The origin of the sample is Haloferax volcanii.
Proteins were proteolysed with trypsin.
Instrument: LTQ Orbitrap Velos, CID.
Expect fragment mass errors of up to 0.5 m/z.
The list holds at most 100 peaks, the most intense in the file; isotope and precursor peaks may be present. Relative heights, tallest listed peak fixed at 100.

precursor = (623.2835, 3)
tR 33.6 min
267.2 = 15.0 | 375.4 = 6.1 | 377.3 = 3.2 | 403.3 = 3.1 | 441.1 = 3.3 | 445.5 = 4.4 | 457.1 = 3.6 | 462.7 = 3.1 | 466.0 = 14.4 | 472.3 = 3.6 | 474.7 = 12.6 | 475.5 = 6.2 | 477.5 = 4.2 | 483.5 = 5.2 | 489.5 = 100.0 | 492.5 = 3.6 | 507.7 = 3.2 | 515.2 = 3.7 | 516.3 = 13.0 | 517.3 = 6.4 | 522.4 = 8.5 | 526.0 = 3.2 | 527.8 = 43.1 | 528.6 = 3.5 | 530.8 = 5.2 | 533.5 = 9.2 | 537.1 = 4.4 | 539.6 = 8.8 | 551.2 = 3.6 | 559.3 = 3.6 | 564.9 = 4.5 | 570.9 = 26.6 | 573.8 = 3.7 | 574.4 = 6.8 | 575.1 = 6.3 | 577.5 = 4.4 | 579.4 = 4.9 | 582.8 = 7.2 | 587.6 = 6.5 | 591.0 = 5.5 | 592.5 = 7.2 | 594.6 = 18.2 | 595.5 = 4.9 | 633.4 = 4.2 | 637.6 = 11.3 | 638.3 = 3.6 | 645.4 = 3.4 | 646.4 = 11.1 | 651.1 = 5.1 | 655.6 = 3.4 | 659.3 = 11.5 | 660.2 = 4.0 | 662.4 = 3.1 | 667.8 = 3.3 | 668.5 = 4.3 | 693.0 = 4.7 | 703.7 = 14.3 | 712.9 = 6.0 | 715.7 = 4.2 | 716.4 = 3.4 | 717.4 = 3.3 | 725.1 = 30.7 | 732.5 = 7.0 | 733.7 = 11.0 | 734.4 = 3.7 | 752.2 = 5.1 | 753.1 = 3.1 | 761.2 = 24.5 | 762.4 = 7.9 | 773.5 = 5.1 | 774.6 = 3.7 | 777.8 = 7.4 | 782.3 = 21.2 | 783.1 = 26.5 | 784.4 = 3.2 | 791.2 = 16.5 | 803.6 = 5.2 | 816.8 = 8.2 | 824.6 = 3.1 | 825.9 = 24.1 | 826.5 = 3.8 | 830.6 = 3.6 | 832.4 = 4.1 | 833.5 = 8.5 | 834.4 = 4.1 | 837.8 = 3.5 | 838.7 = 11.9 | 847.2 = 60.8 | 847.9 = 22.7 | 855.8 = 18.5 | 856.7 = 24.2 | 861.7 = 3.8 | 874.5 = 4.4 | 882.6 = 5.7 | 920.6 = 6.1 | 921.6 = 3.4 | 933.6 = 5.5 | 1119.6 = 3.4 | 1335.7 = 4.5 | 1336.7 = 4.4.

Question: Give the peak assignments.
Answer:
y4: 533.5
y4^2+: 267.2
y5 +E: 662.4
y8^2+ +QAS: 474.7
y9^2+ +E: 539.6
y12^2+ +MTR: 733.7
y12^3+: 489.5
y13^3+ +D: 527.8
y14^2+ +E: 855.8
y14^3+: 570.9
b4: 403.3
b12: 1335.7
b13^2+ +A: 703.7
b15^2+ +MR: 847.2
y8-H2O^2+: 466.0
b15-H2O^2+: 838.7
y15^3+ or b11-H2O^2+: 594.6
y13-NH3^2+ or y13-H2O^2+: 782.3
b7 or y13^2+: 791.2
b12 M+1: 1336.7

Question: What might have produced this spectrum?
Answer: SAEDMTREQASEAMRR
Confidence in the match: 99%

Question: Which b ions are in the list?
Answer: b4, b12, b13 and b15.

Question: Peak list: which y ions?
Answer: y4, y5, y8, y9, y12, y13 and y14.

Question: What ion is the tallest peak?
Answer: The ion y12^3+ accounts for m/z 489.5: the last 12 residues (MTREQASEAMRR), charge 3+.